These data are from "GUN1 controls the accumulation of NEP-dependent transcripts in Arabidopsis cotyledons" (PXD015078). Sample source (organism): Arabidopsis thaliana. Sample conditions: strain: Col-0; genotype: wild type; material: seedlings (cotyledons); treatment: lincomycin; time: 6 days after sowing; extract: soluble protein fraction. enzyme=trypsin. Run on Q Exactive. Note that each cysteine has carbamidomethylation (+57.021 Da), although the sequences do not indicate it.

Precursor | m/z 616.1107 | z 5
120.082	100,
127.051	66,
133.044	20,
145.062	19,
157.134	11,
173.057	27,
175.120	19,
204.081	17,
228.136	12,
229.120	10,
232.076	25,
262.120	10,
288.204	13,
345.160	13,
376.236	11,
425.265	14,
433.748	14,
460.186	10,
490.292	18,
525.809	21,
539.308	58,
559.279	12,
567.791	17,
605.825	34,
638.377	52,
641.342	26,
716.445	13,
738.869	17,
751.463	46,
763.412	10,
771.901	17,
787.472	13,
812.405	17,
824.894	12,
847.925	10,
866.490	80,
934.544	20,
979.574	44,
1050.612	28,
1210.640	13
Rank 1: GDPPHGQDKFVQVEGGFACALDLVNHIR
Probability correct: 99%
Mods: only the fixed ones
Elemental formula: C135H206N40O41S
Theoretical neutral mass: 3075.4985 Da
Bond coverage: 15 of 27
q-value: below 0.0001
Protein: Methylenetetrahydrofolate reductase (NADH) 1 (MTHFR1, Q9SE60)
Observed mass: 3075.517 Da
Residues whose order the peaks leave open: G1-D2, P3-Q7, D8-E14
Peak assignments: 120.082 (imm F), 133.044 (imm C(cam)), 145.062 (a2), 173.057 (b2), 175.120 (y1), 204.081 (int. AC-CO), 228.136 (int. VQ), 229.120 (int. VE), 232.076 (int. AC), 262.120 (int. GGF), 288.204 (y2), 345.160 (b7²⁺), 376.236 (y6²⁺), 425.265 (y3), 433.748 (y7²⁺), 460.186 (int. CALD), 490.292 (y8²⁺), 525.809 (y9²⁺), 539.308 (y4), 605.825 (y10²⁺), 638.377 (y5), 641.342 (y11²⁺), 751.463 (y6), 771.901 (y14²⁺), 824.894 (b16²⁺), 866.490 (y7), 979.574 (y8), 1050.612 (y9), 1210.640 (y10)